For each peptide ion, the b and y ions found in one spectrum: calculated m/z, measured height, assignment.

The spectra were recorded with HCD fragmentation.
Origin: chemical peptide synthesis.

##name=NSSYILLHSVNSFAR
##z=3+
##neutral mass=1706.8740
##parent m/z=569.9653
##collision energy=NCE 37
175.119; 13 = y1
202.082; 30 = b2
246.156; 4 = y2
289.114; 3 = b3
393.224; 5 = y3
459.233; 61 = y8 2+
480.257; 11 = y4
515.775; 15 = y9 2+
572.317; 16 = y10 2+
594.299; 28 = y5
628.859; 12 = y11 2+
693.368; 27 = y6
710.391; 4 = y12 2+
753.907; 3 = y13 2+
780.400; 100 = y7
917.459; 77 = y8
1030.543; 34 = y9
1143.627; 22 = y10
1256.711; 2 = y11

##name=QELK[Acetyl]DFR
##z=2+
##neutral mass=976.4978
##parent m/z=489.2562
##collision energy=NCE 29
175.119; 12 = y1
258.108; 6 = b2
304.164; 10 = y4 2+
322.187; 100 = y2
360.706; 19 = y5 2+
371.193; 5 = b3
437.214; 52 = y3
607.320; 47 = y4
720.404; 40 = y5
849.446; 9 = y6

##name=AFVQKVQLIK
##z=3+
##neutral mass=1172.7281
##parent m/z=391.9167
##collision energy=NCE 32
147.113; 87 = y1
187.144; 3 = y3 2+
219.113; 58 = b2
260.197; 37 = y2
364.755; 10 = y6 2+
373.281; 29 = y3
428.784; 6 = y7 2+
478.319; 22 = y8 2+
501.340; 34 = y4
551.853; 5 = y9 2+
600.408; 69 = y5
728.503; 100 = y6
856.561; 23 = y7
955.630; 2 = y8